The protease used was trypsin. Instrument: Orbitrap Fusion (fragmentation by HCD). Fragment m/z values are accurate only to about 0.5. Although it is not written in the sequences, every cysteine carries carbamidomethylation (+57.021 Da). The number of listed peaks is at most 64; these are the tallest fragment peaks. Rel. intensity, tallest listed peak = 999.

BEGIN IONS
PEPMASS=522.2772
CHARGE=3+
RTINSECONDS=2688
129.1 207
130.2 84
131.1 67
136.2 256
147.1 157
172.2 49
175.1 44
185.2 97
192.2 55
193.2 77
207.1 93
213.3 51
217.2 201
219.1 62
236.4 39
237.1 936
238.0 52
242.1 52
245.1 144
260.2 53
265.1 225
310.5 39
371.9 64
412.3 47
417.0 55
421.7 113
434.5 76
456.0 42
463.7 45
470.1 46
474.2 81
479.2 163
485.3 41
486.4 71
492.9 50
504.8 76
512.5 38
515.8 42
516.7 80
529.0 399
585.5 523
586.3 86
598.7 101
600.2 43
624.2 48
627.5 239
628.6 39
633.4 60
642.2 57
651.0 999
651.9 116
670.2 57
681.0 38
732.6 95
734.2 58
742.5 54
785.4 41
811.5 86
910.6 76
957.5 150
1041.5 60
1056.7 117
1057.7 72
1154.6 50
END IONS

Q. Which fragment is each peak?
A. {"y1 +K": 147.1, "y2 +L": 260.2, "y5 +GPA": 485.3, "y8^2 +NSR": 421.7, "y9 +D": 957.5, "y9^2": 479.2, "y10 +V": 1056.7, "y10^2": 529.0, "y11^2 +L": 585.5, "y12^2 +M": 651.0, "y13^2 +Y": 732.6, "b2 +TY": 265.1, "y1-H2O": 129.1, "y2-H2O": 242.1, "a2": 237.1, "p-H2O^3": 516.7, "immonium Y": 136.2, "y10 M+1": 1057.7}

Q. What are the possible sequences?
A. TYMLVDNSRGPALK - near certain, 99%

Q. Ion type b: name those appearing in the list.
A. b2.